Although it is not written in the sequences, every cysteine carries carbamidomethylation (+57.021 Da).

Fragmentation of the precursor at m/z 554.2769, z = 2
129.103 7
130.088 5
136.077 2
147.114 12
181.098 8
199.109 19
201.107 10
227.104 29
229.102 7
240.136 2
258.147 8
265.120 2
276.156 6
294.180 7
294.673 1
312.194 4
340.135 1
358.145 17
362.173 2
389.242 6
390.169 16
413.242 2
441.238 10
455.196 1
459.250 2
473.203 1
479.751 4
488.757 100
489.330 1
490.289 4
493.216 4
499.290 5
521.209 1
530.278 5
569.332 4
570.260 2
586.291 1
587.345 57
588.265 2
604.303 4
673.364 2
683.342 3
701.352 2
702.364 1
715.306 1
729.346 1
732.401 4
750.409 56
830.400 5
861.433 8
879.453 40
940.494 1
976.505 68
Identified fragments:
| m/z | ion |
|---|---|
| 129.103 | y1-H2O |
| 130.088 | y1-NH3 |
| 136.077 | Imm-Y |
| 147.114 | y1 |
| 181.098 | int. PT-H2O |
| 199.109 | int. PT |
| 201.107 | a2 |
| 227.104 | int. PE |
| 229.102 | b2 |
| 258.147 | y2-H2O |
| 276.156 | y2 |
| 312.194 | int. PTL |
| 340.135 | b3-H2O |
| 358.145 | b3 |
| 362.173 | int. YPT |
| 389.242 | y3 |
| 390.169 | int. PEY |
| 441.238 | int. PTLQ(+0.98) |
| 479.751 | y8-H2O++ |
| 488.757 | y8++ |
| 490.289 | y4 |
| 493.216 | a4 |
| 521.209 | b4 |
| 569.332 | y5-H2O |
| 587.345 | y5 |
| 701.352 | int. PEYPTL |
| 732.401 | y6-H2O |
| 750.409 | y6 |
| 861.433 | y7-H2O |
| 879.453 | y7 |
| 976.505 | y8 |
Top hit: MPEYPTLQ(+0.98)K
Certainty: 99%
PTMs: deamidation on Q8
Chemical formula: C50H78N10O16S
Precursor mass error: +6.7 ppm
Cleavages seen: 8 of 8
Source protein: Cyclin-dependent kinase 19 (CDK19, Q9BWU1)
Organism: Homo sapiens
Measured neutral mass: 1106.539 Da

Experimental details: In terms of species, the sample is from Homo sapiens. Protease used: trypsin. The fragmentation method was HCD.